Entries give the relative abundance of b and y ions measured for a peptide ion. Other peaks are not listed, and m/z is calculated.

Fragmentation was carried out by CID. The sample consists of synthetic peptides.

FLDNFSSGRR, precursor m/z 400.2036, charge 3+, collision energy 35
productMz 175.119 i 0.01 annotation y1
productMz 238.140 i 0.01 annotation y4²⁺
productMz 261.160 i 0.08 annotation b2
productMz 281.656 i 0.01 annotation y5²⁺
productMz 355.191 i 0.02 annotation y6²⁺
productMz 376.187 i 0.02 annotation b3
productMz 388.242 i 0.01 annotation y3
productMz 412.212 i 0.06 annotation y7²⁺
productMz 469.726 i 1.00 annotation y8²⁺
productMz 475.274 i 0.01 annotation y4
productMz 490.230 i 0.01 annotation b4
productMz 526.268 i 0.20 annotation y9²⁺
productMz 562.306 i 0.01 annotation y5
productMz 637.298 i 0.01 annotation b5
productMz 709.374 i 0.01 annotation y6
productMz 724.330 i 0.01 annotation b6

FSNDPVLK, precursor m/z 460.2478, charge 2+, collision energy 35
productMz 147.113 i 0.10 annotation y1
productMz 235.108 i 0.34 annotation b2
productMz 260.197 i 0.14 annotation y2
productMz 343.198 i 0.01 annotation y6²⁺
productMz 349.151 i 0.03 annotation b3
productMz 359.265 i 0.02 annotation y3
productMz 456.318 i 0.07 annotation y4
productMz 561.230 i 0.01 annotation b5
productMz 571.345 i 0.14 annotation y5
productMz 660.299 i 0.07 annotation b6
productMz 685.388 i 1.00 annotation y6
productMz 772.420 i 0.35 annotation y7
productMz 773.383 i 0.32 annotation b7

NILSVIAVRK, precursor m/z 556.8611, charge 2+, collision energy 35
productMz 228.134 i 0.29 annotation b2
productMz 293.705 i 0.01 annotation y5²⁺
productMz 303.214 i 0.09 annotation y2
productMz 341.218 i 0.27 annotation b3
productMz 343.240 i 0.03 annotation y6²⁺
productMz 386.756 i 0.05 annotation y7²⁺
productMz 402.282 i 0.14 annotation y3
productMz 428.250 i 0.08 annotation b4
productMz 443.298 i 0.59 annotation y8²⁺
productMz 473.319 i 0.40 annotation y4
productMz 483.808 i 0.03 annotation b9²⁺
productMz 499.840 i 0.07 annotation y9²⁺
productMz 527.319 i 0.06 annotation b5
productMz 586.404 i 0.68 annotation y5
productMz 640.403 i 0.05 annotation b6
productMz 685.472 i 0.32 annotation y6
productMz 711.440 i 0.02 annotation b7
productMz 772.504 i 1.00 annotation y7
productMz 810.508 i 0.02 annotation b8
productMz 885.588 i 0.91 annotation y8
productMz 966.609 i 0.12 annotation b9
productMz 998.672 i 0.01 annotation y9

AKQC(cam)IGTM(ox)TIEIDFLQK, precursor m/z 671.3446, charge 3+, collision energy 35
productMz 200.139 i 0.01 annotation b2
productMz 268.166 i 0.01 annotation y4²⁺
productMz 275.171 i 0.04 annotation y2
productMz 301.160 i 0.01 annotation b5²⁺
productMz 328.198 i 0.02 annotation b3
productMz 380.195 i 0.01 annotation b7²⁺
productMz 382.221 i 0.03 annotation y6²⁺
productMz 388.255 i 0.07 annotation y3
productMz 488.229 i 0.05 annotation b4
productMz 503.284 i 0.06 annotation y8²⁺
productMz 504.236 i 0.07 annotation b9²⁺
productMz 535.324 i 0.13 annotation y4
productMz 553.808 i 0.03 annotation y9²⁺
productMz 560.778 i 0.36 annotation b10²⁺
productMz 601.313 i 0.30 annotation b5
productMz 625.299 i 0.23 annotation b11²⁺
productMz 627.326 i 0.15 annotation y10²⁺
productMz 650.351 i 0.32 annotation y5
productMz 658.334 i 0.27 annotation b6
productMz 681.841 i 0.02 annotation b12²⁺
productMz 706.361 i 0.16 annotation y12²⁺
productMz 739.355 i 0.15 annotation b13²⁺
productMz 759.382 i 0.04 annotation b7
productMz 763.435 i 0.36 annotation y6
productMz 812.889 i 0.05 annotation b14²⁺
productMz 842.918 i 0.03 annotation y14²⁺
productMz 869.431 i 0.06 annotation b15²⁺
productMz 892.477 i 1.00 annotation y7
productMz 906.947 i 0.15 annotation y15²⁺
productMz 933.460 i 0.20 annotation b16²⁺
productMz 1005.562 i 0.06 annotation y8
productMz 1007.465 i 0.04 annotation b9
productMz 1106.609 i 0.06 annotation y9
productMz 1120.549 i 0.04 annotation b10
productMz 1249.592 i 0.01 annotation b11
productMz 1362.676 i 0.01 annotation b12

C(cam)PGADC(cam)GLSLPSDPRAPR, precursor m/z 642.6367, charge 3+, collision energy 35
productMz 250.159 i 0.01 annotation y4²⁺
productMz 258.091 i 0.02 annotation b2
productMz 272.172 i 0.03 annotation y2
productMz 298.685 i 1.00 annotation y5²⁺
productMz 315.112 i 0.05 annotation b3
productMz 343.209 i 0.03 annotation y3
productMz 356.198 i 0.01 annotation y6²⁺
productMz 386.149 i 0.04 annotation b4
productMz 399.714 i 0.01 annotation y7²⁺
productMz 448.241 i 0.15 annotation y8²⁺
productMz 499.310 i 0.02 annotation y4
productMz 501.176 i 0.05 annotation b5
productMz 504.783 i 0.09 annotation y9²⁺
productMz 548.299 i 0.22 annotation y10²⁺
productMz 596.363 i 0.12 annotation y5
productMz 604.841 i 0.04 annotation y11²⁺
productMz 633.352 i 0.51 annotation y12²⁺
productMz 661.207 i 0.01 annotation b6
productMz 711.390 i 0.02 annotation y6
productMz 713.367 i 0.23 annotation y13²⁺
productMz 718.228 i 0.03 annotation b7
productMz 770.880 i 0.25 annotation y14²⁺
productMz 792.351 i 0.02 annotation b15²⁺
productMz 798.422 i 0.01 annotation y7
productMz 806.399 i 0.07 annotation y15²⁺
productMz 827.869 i 0.01 annotation b16²⁺
productMz 831.312 i 0.02 annotation b8
productMz 834.910 i 0.12 annotation y16²⁺
productMz 876.396 i 0.01 annotation b17²⁺
productMz 883.436 i 0.03 annotation y17²⁺
productMz 895.474 i 0.02 annotation y8
productMz 918.344 i 0.02 annotation b9
productMz 1008.559 i 0.01 annotation y9
productMz 1031.428 i 0.03 annotation b10
productMz 1095.591 i 0.01 annotation y10
productMz 1128.481 i 0.01 annotation b11
productMz 1208.675 i 0.01 annotation y11
productMz 1330.540 i 0.15 annotation b13

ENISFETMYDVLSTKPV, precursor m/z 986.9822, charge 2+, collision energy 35
productMz 343.234 i 0.06 annotation y3
productMz 357.177 i 0.01 annotation b3
productMz 444.209 i 0.05 annotation b4
productMz 444.282 i 0.05 annotation y4
productMz 511.282 i 0.01 annotation y9²⁺
productMz 531.314 i 0.29 annotation y5
productMz 591.277 i 0.02 annotation b5
productMz 627.326 i 0.02 annotation y11²⁺
productMz 644.398 i 0.18 annotation y6
productMz 720.320 i 0.07 annotation b6
productMz 743.466 i 0.06 annotation y7
productMz 765.381 i 0.01 annotation y13²⁺
productMz 821.368 i 0.06 annotation b7
productMz 858.493 i 0.15 annotation y8
productMz 865.440 i 0.01 annotation y15²⁺
productMz 879.916 i 0.11 annotation b15²⁺
productMz 928.443 i 0.09 annotation b16²⁺
productMz 952.408 i 0.11 annotation b8
productMz 1021.556 i 0.21 annotation y9
productMz 1115.471 i 0.09 annotation b9
productMz 1152.597 i 0.09 annotation y10
productMz 1230.498 i 0.05 annotation b10
productMz 1253.645 i 0.13 annotation y11
productMz 1329.567 i 0.14 annotation b11
productMz 1382.687 i 0.08 annotation y12
productMz 1442.651 i 0.34 annotation b12
productMz 1529.683 i 0.09 annotation b13
productMz 1529.756 i 0.09 annotation y13
productMz 1616.788 i 0.05 annotation y14
productMz 1630.730 i 0.16 annotation b14
productMz 1729.872 i 0.01 annotation y15
productMz 1758.825 i 1.00 annotation b15

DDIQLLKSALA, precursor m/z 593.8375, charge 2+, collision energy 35
productMz 203.139 i 0.06 annotation y2
productMz 231.061 i 0.01 annotation b2
productMz 245.155 i 0.01 annotation y5²⁺
productMz 274.176 i 0.01 annotation y3
productMz 344.145 i 0.03 annotation b3
productMz 358.239 i 0.01 annotation y7²⁺
productMz 361.208 i 0.04 annotation y4
productMz 413.737 i 0.01 annotation b7²⁺
productMz 422.269 i 0.01 annotation y8²⁺
productMz 457.253 i 0.02 annotation b8²⁺
productMz 472.204 i 0.04 annotation b4
productMz 478.811 i 0.05 annotation y9²⁺
productMz 489.303 i 0.15 annotation y5
productMz 492.772 i 0.32 annotation b9²⁺
productMz 536.324 i 0.05 annotation y10²⁺
productMz 549.314 i 1.00 annotation b10²⁺
productMz 585.288 i 0.12 annotation b5
productMz 602.387 i 0.09 annotation y6
productMz 698.372 i 0.26 annotation b6
productMz 715.471 i 0.08 annotation y7
productMz 826.467 i 0.07 annotation b7
productMz 843.530 i 0.07 annotation y8
productMz 913.499 i 0.02 annotation b8
productMz 956.614 i 0.01 annotation y9
productMz 984.536 i 0.43 annotation b9
productMz 1071.641 i 0.01 annotation y10
productMz 1097.620 i 0.01 annotation b10

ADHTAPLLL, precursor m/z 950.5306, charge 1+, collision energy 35
productMz 324.130 i 0.05 annotation b3
productMz 358.270 i 0.01 annotation y3
productMz 425.178 i 0.05 annotation b4
productMz 455.323 i 0.16 annotation y4
productMz 496.215 i 0.57 annotation b5
productMz 526.360 i 0.11 annotation y5
productMz 593.268 i 0.03 annotation b6
productMz 627.408 i 0.03 annotation y6
productMz 706.352 i 0.29 annotation b7
productMz 764.466 i 0.17 annotation y7
productMz 819.436 i 1.00 annotation b8
productMz 879.493 i 0.03 annotation y8

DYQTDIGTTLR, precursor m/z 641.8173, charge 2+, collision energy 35
productMz 175.119 i 0.01 annotation y1
productMz 274.164 i 0.01 annotation y5²⁺
productMz 279.098 i 0.08 annotation b2
productMz 288.203 i 0.05 annotation y2
productMz 389.251 i 0.20 annotation y3
productMz 407.156 i 0.12 annotation b3
productMz 438.743 i 0.01 annotation y8²⁺
productMz 490.298 i 0.26 annotation y4
productMz 502.772 i 0.47 annotation y9²⁺
productMz 508.204 i 0.16 annotation b4
productMz 547.320 i 1.00 annotation y5
productMz 584.304 i 0.04 annotation y10²⁺
productMz 660.404 i 0.37 annotation y6
productMz 736.315 i 0.54 annotation b6
productMz 775.431 i 0.35 annotation y7
productMz 793.336 i 0.16 annotation b7
productMz 876.479 i 0.71 annotation y8
productMz 894.384 i 0.14 annotation b8
productMz 995.432 i 0.04 annotation b9
productMz 1004.537 i 0.16 annotation y9
productMz 1108.516 i 0.03 annotation b10

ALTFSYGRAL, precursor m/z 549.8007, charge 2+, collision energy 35
productMz 185.128 i 0.11 annotation b2
productMz 203.139 i 0.04 annotation y2
productMz 286.176 i 0.18 annotation b3
productMz 290.166 i 0.01 annotation y5²⁺
productMz 333.682 i 0.01 annotation y6²⁺
productMz 359.240 i 0.05 annotation y3
productMz 407.216 i 0.07 annotation y7²⁺
productMz 416.262 i 0.82 annotation y4
productMz 433.245 i 0.07 annotation b4
productMz 448.735 i 0.57 annotation b8²⁺
productMz 457.740 i 0.64 annotation y8²⁺
productMz 484.253 i 0.55 annotation b9²⁺
productMz 514.282 i 0.11 annotation y9²⁺
productMz 520.277 i 0.38 annotation b5
productMz 579.325 i 1.00 annotation y5
productMz 666.357 i 0.97 annotation y6
productMz 683.340 i 0.20 annotation b6
productMz 740.361 i 0.03 annotation b7
productMz 813.425 i 0.42 annotation y7
productMz 896.462 i 0.13 annotation b8
productMz 914.473 i 0.51 annotation y8
productMz 967.500 i 0.09 annotation b9
productMz 1027.557 i 0.01 annotation y9

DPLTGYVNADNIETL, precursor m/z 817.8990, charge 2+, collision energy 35
productMz 233.150 i 0.06 annotation y2
productMz 326.171 i 0.15 annotation b3
productMz 362.192 i 0.17 annotation y3
productMz 427.219 i 0.18 annotation b4
productMz 475.276 i 0.04 annotation y4
productMz 484.240 i 0.05 annotation b5
productMz 589.319 i 0.09 annotation y5
productMz 647.304 i 0.53 annotation b6
productMz 704.346 i 0.28 annotation y6
productMz 746.372 i 1.00 annotation b7
productMz 775.383 i 0.15 annotation y7
productMz 860.415 i 0.20 annotation b8
productMz 889.426 i 0.58 annotation y8
productMz 931.452 i 0.44 annotation b9
productMz 988.495 i 0.31 annotation y9
productMz 1046.479 i 0.20 annotation b10
productMz 1151.558 i 0.04 annotation y10
productMz 1160.522 i 0.28 annotation b11
productMz 1208.579 i 0.08 annotation y11
productMz 1273.606 i 0.73 annotation b12
productMz 1309.627 i 0.11 annotation y12
productMz 1402.649 i 0.83 annotation b13
productMz 1422.711 i 0.01 annotation y13
productMz 1503.696 i 0.02 annotation b14

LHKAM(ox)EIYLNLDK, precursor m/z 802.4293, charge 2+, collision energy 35
productMz 251.150 i 0.33 annotation b2
productMz 262.140 i 0.05 annotation y2
productMz 363.684 i 0.03 annotation b6²⁺
productMz 375.224 i 0.09 annotation y3
productMz 379.245 i 0.16 annotation b3
productMz 383.211 i 0.02 annotation y6²⁺
productMz 420.226 i 0.06 annotation b7²⁺
productMz 450.282 i 0.16 annotation b4
productMz 489.267 i 0.18 annotation y4
productMz 504.274 i 0.01 annotation y8²⁺
productMz 558.299 i 0.06 annotation b9²⁺
productMz 597.318 i 0.11 annotation b5
productMz 602.351 i 0.21 annotation y5
productMz 613.310 i 0.03 annotation y10²⁺
productMz 615.321 i 0.14 annotation b10²⁺
productMz 677.358 i 1.00 annotation y11²⁺
productMz 726.360 i 0.13 annotation b6
productMz 729.376 i 0.40 annotation b12²⁺
productMz 745.887 i 0.54 annotation y12²⁺
productMz 765.414 i 0.34 annotation y6
productMz 839.444 i 0.21 annotation b7
productMz 878.498 i 0.09 annotation y7
productMz 1002.508 i 0.16 annotation b8
productMz 1007.541 i 0.15 annotation y8
productMz 1115.592 i 0.14 annotation b9
productMz 1154.576 i 0.21 annotation y9
productMz 1225.613 i 0.63 annotation y10
productMz 1229.635 i 0.09 annotation b10
productMz 1342.719 i 0.08 annotation b11
productMz 1353.708 i 0.54 annotation y11
productMz 1457.746 i 0.10 annotation b12

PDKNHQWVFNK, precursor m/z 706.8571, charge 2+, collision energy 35
productMz 213.087 i 0.03 annotation b2
productMz 261.156 i 0.10 annotation y2
productMz 341.182 i 0.08 annotation b3
productMz 347.190 i 0.01 annotation y5²⁺
productMz 408.224 i 0.29 annotation y3
productMz 411.219 i 0.01 annotation y6²⁺
productMz 453.714 i 0.02 annotation b7²⁺
productMz 455.225 i 0.11 annotation b4
productMz 503.249 i 0.07 annotation b8²⁺
productMz 507.293 i 0.20 annotation y4
productMz 536.770 i 0.05 annotation y8²⁺
productMz 576.783 i 0.15 annotation b9²⁺
productMz 592.284 i 0.43 annotation b5
productMz 600.817 i 1.00 annotation y9²⁺
productMz 633.804 i 0.26 annotation b10²⁺
productMz 658.331 i 0.18 annotation y10²⁺
productMz 693.372 i 0.27 annotation y5
productMz 720.342 i 0.15 annotation b6
productMz 821.430 i 0.15 annotation y6
productMz 906.422 i 0.19 annotation b7
productMz 958.489 i 0.28 annotation y7
productMz 1005.490 i 0.43 annotation b8
productMz 1072.532 i 0.25 annotation y8
productMz 1152.558 i 0.25 annotation b9
productMz 1200.627 i 0.05 annotation y9
productMz 1266.601 i 0.07 annotation b10
productMz 1315.654 i 0.01 annotation y10

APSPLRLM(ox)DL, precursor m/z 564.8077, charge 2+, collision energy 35
productMz 169.097 i 0.06 annotation b2
productMz 247.129 i 0.12 annotation y2
productMz 256.129 i 0.20 annotation b3
productMz 332.178 i 0.01 annotation y5²⁺
productMz 353.182 i 0.01 annotation b4
productMz 368.229 i 0.01 annotation b7²⁺
productMz 388.720 i 0.01 annotation y6²⁺
productMz 394.164 i 0.11 annotation y3
productMz 437.247 i 0.42 annotation y7²⁺
productMz 441.747 i 0.19 annotation b8²⁺
productMz 466.266 i 0.06 annotation b5
productMz 480.763 i 0.68 annotation y8²⁺
productMz 499.260 i 0.73 annotation b9²⁺
productMz 507.248 i 0.14 annotation y4
productMz 529.289 i 1.00 annotation y9²⁺
productMz 622.367 i 0.14 annotation b6
productMz 663.349 i 0.14 annotation y5
productMz 735.451 i 0.08 annotation b7
productMz 776.433 i 0.07 annotation y6
productMz 873.486 i 0.78 annotation y7
productMz 882.487 i 0.14 annotation b8
productMz 960.518 i 0.47 annotation y8
productMz 997.514 i 0.02 annotation b9
productMz 1057.571 i 0.01 annotation y9